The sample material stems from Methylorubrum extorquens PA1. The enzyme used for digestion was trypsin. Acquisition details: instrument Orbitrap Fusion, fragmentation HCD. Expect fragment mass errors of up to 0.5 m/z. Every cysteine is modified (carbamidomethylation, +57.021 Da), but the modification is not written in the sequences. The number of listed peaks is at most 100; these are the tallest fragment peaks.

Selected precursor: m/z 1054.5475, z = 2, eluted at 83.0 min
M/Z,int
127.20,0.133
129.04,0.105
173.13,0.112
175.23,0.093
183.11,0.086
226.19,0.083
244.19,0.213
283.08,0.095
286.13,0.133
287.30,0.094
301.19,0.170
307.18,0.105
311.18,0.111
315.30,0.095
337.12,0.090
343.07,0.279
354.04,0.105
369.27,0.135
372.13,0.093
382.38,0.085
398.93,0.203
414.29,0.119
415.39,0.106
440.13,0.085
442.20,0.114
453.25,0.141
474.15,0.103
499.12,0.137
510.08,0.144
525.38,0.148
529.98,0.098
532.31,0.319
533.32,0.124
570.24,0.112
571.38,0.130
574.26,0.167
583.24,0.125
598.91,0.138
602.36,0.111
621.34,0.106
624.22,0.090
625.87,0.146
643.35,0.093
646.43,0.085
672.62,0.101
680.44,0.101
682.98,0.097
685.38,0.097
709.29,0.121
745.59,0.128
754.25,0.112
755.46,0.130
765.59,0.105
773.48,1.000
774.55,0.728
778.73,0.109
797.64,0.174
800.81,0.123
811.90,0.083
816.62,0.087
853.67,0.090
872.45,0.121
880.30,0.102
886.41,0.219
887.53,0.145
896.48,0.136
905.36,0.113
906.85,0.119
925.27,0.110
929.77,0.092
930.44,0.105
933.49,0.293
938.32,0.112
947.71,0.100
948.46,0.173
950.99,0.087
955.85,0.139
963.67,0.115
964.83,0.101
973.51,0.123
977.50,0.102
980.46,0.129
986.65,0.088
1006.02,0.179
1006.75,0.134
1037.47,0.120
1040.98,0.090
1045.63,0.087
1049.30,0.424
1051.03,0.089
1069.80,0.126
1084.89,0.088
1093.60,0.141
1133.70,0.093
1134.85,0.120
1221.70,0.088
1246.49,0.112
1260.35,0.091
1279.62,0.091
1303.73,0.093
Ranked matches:
* ATAGVAGATYIFVLPGSPGACK (confidence 90%)
PTMs: only the fixed ones
Elemental formula: C95H150N24O28S
Calculated mass: 2107.0772 Da
Share of listed intensity explained: 21%
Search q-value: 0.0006
Ion assignments: 773.48 y8, 532.31 y5, 886.41 y9, 244.19 b3, 301.19 b4, 887.53 y9 13C, 453.25 b6-H2O, 755.46 y14²⁺ or y8-H2O, 571.38 a8, 533.32 y5 13C, 173.13 b2, 307.18 y2, 1045.63 precursor-H2O²⁺, 226.19 b3-H2O